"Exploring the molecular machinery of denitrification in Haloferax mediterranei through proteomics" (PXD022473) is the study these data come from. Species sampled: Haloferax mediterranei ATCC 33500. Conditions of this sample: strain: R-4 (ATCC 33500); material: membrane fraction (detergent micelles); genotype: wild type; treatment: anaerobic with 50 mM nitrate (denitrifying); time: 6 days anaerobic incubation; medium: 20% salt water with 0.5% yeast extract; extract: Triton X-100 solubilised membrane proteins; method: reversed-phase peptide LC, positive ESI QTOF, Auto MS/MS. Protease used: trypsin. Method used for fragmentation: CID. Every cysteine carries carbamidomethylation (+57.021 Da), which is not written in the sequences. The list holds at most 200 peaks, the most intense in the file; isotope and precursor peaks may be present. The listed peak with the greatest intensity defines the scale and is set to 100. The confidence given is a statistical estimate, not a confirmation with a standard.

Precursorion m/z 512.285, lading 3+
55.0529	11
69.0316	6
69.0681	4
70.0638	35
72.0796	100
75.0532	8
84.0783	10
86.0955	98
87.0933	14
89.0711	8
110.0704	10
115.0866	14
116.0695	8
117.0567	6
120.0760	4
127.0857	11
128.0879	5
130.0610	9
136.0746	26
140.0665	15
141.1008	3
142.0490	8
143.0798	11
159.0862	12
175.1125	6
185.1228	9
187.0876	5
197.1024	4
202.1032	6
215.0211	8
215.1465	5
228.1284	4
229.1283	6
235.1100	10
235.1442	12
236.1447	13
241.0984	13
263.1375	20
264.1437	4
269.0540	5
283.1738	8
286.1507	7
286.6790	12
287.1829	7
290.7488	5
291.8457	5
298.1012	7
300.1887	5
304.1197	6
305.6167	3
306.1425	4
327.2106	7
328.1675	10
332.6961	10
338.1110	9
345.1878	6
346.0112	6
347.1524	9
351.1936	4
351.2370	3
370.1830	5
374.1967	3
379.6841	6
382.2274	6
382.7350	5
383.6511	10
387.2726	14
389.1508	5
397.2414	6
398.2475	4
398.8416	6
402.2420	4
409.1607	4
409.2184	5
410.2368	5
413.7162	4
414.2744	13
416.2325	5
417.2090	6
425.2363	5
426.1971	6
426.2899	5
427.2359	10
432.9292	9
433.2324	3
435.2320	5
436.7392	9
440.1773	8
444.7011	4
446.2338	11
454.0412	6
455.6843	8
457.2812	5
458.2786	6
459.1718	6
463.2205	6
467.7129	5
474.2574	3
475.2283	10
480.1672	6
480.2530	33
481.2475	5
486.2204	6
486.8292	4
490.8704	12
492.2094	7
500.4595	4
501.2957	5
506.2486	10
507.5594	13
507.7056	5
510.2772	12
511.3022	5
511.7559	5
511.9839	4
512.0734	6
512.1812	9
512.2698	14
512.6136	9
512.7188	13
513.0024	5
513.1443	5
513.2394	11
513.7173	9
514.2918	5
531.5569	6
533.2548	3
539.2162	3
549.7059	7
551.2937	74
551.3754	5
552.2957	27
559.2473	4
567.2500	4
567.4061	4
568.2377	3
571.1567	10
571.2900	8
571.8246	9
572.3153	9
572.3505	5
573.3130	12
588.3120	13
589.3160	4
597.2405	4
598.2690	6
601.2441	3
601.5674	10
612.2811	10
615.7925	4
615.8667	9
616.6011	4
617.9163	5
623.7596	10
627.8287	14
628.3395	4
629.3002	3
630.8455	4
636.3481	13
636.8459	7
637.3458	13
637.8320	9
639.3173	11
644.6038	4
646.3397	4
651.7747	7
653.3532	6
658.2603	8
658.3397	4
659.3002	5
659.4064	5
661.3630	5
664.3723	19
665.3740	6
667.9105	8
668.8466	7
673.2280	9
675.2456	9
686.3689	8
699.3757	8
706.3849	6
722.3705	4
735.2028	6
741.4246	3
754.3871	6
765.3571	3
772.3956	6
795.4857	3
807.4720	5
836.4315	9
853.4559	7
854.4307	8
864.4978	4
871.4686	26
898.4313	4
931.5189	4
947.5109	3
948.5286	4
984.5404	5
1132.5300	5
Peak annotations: 409.2184 is y3 +YAR; 480.2530 is y4 +A; 551.2937 is y5 +A; 664.3723 is y6 +L; 382.2274 is y7++ +V; 588.3120 is b5; 772.3956 is b7 +PS; 871.4686 is b8 +V; 984.5404 is b9 +L; 229.1283 is y2-NH3; 463.2205 is y4-NH3; 630.8455 is y12-NH3++; 571.2900 is b5-NH3; 286.1507 is b5-NH3++; 754.3871 is b7-H2O; 853.4559 is b8-H2O; 854.4307 is b8-NH3; 427.2359 is b8-H2O++; 636.3481 is b12-H2O++; 115.0866 is internal AA-CO; 143.0798 is internal AA; 300.1887 is internal SVL; 306.1425 is internal AAY; 397.2414 is internal PSVL; 70.0638 is immonium P; 72.0796 is immonium V; 86.0955 is immonium L/I; 136.0746 is immonium Y; 398.2475 is internal PSVL iso1; 552.2957 is y5 iso1; 589.3160 is b5 iso1; 636.8459 is b12-H2O++ iso1; 665.3740 is y6 iso1
Matches:
1. [+43.0058]-ITAKMPSVLAAYAR | 0.15
2. ITAK[+43.0058]MPSVLAAYAR | 0.05